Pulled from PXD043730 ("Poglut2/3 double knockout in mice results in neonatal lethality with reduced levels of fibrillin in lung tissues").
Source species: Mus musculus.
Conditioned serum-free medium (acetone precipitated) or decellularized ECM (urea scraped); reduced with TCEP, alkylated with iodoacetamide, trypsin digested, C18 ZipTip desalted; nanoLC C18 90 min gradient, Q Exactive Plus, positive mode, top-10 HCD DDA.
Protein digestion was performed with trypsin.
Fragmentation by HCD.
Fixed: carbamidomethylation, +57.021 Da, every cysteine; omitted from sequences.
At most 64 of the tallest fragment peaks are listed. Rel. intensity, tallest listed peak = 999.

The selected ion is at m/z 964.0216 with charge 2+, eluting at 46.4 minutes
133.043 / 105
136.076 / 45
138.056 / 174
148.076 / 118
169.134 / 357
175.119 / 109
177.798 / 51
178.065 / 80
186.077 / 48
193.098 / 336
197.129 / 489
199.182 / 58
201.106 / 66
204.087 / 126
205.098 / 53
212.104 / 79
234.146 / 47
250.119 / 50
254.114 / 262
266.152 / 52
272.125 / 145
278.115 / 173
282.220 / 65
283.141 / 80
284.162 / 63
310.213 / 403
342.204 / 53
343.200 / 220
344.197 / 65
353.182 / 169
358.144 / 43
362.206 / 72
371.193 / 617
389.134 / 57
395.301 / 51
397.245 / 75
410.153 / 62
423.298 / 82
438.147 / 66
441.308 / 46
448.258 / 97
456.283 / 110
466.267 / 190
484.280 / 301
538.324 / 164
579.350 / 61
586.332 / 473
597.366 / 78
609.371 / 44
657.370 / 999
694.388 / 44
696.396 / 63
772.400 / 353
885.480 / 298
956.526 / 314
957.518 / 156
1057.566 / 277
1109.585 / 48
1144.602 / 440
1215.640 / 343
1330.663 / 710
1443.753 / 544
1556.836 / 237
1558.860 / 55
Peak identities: 175.119 is y1 +R | 586.332 is y5 | 657.370 is y6 +A | 772.400 is y7 +D | 885.480 is y8 +I | 956.526 is y9 +A | 1057.566 is y10 +T | 1144.602 is y11 +S | 1215.640 is y12 +A | 1330.663 is y13 +D | 1443.753 is y14 +I | 1556.836 is y15 +I | 272.125 is b3 +SSP | 371.193 is b4 +V | 484.280 is b5 +I | 597.366 is b6 +I | 254.114 is b3-H2O | 353.182 is b4-H2O | 466.267 is b5-H2O | 579.350 is b6-H2O | 694.388 is b7-H2O | 343.200 is a4 | 456.283 is a5 | 169.134 is internal-PV-CO | 197.129 is internal-PV | 266.152 is internal-SPV-H2O | 284.162 is internal-SPV | 310.213 is internal-PVI | 342.204 is internal-IID | 397.245 is internal-SPVI | 423.298 is internal-PVII | 538.324 is internal-PVIID
Top candidate: SSPVIIDASTAIDAPSNLR
Certainty: 90%
Runners-up: n/a
Mods: none | Precursor error: +11.8 ppm | Explained intensity: 77% | Bonds covered: 13 of 18 | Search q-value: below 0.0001 | Source protein: Fibronectin (Fn1, P11276) | Organism: Mus musculus